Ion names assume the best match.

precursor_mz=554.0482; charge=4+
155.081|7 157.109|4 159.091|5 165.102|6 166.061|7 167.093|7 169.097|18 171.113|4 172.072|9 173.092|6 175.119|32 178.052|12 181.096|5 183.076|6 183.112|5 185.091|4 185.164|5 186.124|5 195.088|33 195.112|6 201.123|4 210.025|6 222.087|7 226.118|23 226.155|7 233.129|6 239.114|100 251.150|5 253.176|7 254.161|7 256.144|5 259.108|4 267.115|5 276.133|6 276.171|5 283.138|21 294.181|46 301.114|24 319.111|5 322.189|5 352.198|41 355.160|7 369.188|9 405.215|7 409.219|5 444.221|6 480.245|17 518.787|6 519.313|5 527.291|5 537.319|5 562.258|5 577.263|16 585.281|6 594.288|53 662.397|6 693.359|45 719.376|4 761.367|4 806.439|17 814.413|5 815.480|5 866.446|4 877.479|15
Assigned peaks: {"155.081": "internal AT-H2O", "169.097": "internal PA", "171.113": "internal IG", "172.072": "internal NG", "173.092": "internal AT", "185.091": "internal PS", "186.124": "internal GK", "226.155": "internal KP", "239.114": "b2", "251.150": "internal HI", "276.133": "internal FQ", "276.171": "y2-H2O", "294.181": "y2", "301.114": "internal NGE", "352.198": "b3", "405.215": "y3-H2O", "409.219": "b4", "444.221": "internal PAFQ", "480.245": "y4", "518.787": "b10^2", "537.319": "b5", "577.263": "y5-NH3", "594.288": "y5", "693.359": "y6", "806.439": "y7", "877.479": "y8"}
Call: THIGKPSPAFQATALVNGEFK [near certain]
Mods: none | Formula: C101H157N27O29 | Theoretical neutral mass: 2212.1641 Da | Observed mass: 2212.164 Da

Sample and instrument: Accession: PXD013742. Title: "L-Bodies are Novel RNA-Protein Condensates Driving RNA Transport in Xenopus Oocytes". The sample derives from Xenopus laevis. The sample: material: oocyte lysate, cross-linked, size-exclusion void-volume fractions; time: stage II oocyte. The protease used was trypsin. Mass spectrometer used: Q Exactive.